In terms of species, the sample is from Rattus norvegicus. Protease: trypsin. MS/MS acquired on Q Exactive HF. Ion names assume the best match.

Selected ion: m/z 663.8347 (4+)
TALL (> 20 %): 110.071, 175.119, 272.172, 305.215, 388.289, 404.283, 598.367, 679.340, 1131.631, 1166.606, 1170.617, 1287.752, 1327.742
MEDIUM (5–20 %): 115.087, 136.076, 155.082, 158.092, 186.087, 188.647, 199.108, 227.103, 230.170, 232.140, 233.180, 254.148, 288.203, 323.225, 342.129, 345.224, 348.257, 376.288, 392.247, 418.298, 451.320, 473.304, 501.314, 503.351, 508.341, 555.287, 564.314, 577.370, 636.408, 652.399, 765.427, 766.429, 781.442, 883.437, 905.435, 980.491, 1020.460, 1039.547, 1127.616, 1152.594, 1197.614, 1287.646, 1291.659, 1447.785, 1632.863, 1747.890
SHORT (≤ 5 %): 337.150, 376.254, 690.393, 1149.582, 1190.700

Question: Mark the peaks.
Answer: {"175.12": "y1", "232.14": "y2", "345.22": "y3", "501.31": "y5", "598.37": "y6", "1190.70": "y8", "1287.75": "y9", "1447.79": "y10", "1632.86": "y12", "1747.89": "y13", "404.28": "b1", "564.31": "b2", "679.34": "b3", "905.44": "b5", "1020.46": "b6", "158.09": "y1-NH3", "376.29": "a1", "254.15": "int PGV", "342.13": "int DPE", "690.39": "int PC[Carbamidomethyl]K[TMTpro]", "305.22": "tag ion"}

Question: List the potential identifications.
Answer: [TMTpro]-VC[Carbamidomethyl]DPEDGQC[Carbamidomethyl]PC[Carbamidomethyl]K[TMTpro]PGVIGR (99%)

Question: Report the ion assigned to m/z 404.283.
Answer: You are looking at b1 at m/z 404.283, which corresponds to the first residue (V), charge 1+.

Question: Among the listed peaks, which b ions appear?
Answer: b1, b2, b3, b5 and b6.

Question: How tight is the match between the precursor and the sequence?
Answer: Calculation gives m/z 663.8352, hence an error of -0.7 ppm.

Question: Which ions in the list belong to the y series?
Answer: y1, y2, y3, y5, y6, y8, y9, y10, y12 and y13.